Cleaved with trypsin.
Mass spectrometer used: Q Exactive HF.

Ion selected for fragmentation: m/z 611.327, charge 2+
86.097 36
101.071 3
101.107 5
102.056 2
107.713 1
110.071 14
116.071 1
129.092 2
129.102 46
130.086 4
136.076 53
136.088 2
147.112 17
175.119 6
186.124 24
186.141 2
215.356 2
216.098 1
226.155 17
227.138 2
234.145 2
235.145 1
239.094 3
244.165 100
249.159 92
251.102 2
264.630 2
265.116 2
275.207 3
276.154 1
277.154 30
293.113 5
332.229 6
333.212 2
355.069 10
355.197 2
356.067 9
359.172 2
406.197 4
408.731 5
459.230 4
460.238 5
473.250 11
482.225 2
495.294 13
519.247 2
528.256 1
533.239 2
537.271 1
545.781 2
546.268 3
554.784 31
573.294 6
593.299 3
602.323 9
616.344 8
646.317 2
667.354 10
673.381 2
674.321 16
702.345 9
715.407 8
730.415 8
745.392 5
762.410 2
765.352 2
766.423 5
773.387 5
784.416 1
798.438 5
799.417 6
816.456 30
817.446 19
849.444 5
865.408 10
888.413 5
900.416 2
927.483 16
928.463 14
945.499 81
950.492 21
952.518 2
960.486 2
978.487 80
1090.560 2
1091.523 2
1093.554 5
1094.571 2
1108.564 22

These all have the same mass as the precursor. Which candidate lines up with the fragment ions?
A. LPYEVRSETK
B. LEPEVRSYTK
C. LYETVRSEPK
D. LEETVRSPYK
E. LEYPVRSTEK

Answer: C
Matches (b and y ions) = 4 for A, 3 for B, 16 for C, 3 for D and 8 for E.

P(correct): 0.99
What each peak is:
m/z 86.097: immonium L/I
m/z 101.107: immonium K
m/z 102.056: immonium E
m/z 129.102: y1-H2O+
m/z 130.086: y1-NH3+
m/z 136.076: immonium Y
m/z 147.112: y1+
m/z 226.155: y2-H2O+
m/z 227.138: y2-NH3+
m/z 244.165: y2+
m/z 249.159: a2+
m/z 265.116: internal-YE-CO
m/z 277.154: b2+
m/z 293.113: internal-YE
m/z 355.197: y3-H2O+
m/z 406.197: b3+
m/z 408.731: y7++
m/z 460.238: y4+
m/z 473.250: y8++
m/z 545.781: y9-H2O++
m/z 546.268: y9-NH3++
m/z 554.784: y9++
m/z 602.323: prec-H2O++
m/z 616.344: y5+
m/z 715.407: y6+
m/z 745.392: b6-NH3+
m/z 762.410: b6+
m/z 798.438: y7-H2O+
m/z 816.456: y7+
m/z 849.444: b7+
m/z 927.483: y8-H2O+
m/z 928.463: y8-NH3+
m/z 945.499: y8+
m/z 950.492: a8+
m/z 978.487: b8+
m/z 1090.560: y9-H2O+
m/z 1108.564: y9+